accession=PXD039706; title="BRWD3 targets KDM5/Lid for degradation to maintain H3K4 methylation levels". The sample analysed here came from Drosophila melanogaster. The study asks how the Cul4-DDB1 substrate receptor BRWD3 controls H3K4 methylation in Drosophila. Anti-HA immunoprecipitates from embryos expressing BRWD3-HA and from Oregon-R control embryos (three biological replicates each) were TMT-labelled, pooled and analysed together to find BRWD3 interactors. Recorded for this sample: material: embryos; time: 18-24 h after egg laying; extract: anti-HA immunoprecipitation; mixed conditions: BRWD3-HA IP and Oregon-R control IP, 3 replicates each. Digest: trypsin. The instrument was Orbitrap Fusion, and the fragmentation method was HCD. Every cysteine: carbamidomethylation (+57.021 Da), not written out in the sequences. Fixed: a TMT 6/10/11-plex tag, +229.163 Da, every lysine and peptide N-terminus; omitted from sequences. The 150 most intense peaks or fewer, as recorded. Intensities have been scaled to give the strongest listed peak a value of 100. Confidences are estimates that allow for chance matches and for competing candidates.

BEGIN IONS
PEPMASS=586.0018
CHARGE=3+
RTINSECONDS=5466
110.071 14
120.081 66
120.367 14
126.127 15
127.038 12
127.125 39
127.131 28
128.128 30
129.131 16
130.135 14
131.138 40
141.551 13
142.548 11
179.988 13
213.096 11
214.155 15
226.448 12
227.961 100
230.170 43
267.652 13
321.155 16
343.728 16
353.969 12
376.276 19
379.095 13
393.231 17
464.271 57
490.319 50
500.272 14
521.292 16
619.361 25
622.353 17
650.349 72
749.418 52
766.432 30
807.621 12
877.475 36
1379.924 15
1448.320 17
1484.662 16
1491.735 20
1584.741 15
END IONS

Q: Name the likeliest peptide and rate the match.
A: YAWVQIFENK
Estimated probability: 0.99

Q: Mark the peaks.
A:
m/z 120.081: imm. F
m/z 126.127: reporter ion
m/z 127.125: reporter ion
m/z 127.131: reporter ion
m/z 128.128: reporter ion
m/z 129.131: reporter ion
m/z 130.135: reporter ion
m/z 131.138: reporter ion
m/z 230.170: tag ion
m/z 376.276: y1
m/z 393.231: b1
m/z 464.271: b2
m/z 490.319: y2
m/z 619.361: y3
m/z 622.353: a3
m/z 650.349: b3
m/z 749.418: b4
m/z 766.432: y4
m/z 877.475: b5